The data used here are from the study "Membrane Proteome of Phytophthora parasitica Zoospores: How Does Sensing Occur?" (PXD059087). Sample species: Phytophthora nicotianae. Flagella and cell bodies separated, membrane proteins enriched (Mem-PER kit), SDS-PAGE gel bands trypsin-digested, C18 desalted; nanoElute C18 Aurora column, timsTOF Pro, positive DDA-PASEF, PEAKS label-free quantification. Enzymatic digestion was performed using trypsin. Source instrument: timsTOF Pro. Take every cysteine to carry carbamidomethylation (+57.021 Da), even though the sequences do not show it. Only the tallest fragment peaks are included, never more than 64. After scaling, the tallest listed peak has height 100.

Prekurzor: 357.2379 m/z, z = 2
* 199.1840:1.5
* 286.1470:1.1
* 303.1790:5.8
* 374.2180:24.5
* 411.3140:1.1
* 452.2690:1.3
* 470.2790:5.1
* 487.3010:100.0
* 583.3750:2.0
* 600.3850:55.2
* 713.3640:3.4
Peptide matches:
- ILLAAGR (very strong, 99%)
Elemental formula: C32H60N10O8
Error: +2.4 ppm
Intensity explained: 96%
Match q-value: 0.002
Species: Phytophthora nicotianae
Measured neutral mass: 712.461 Da
Peak annotations:
ion	m/z
y3	303.1790
y4	374.2180
y5	487.3010
y6	600.3850
y3-NH3	286.1470
y5-NH3	470.2790
a2	199.1840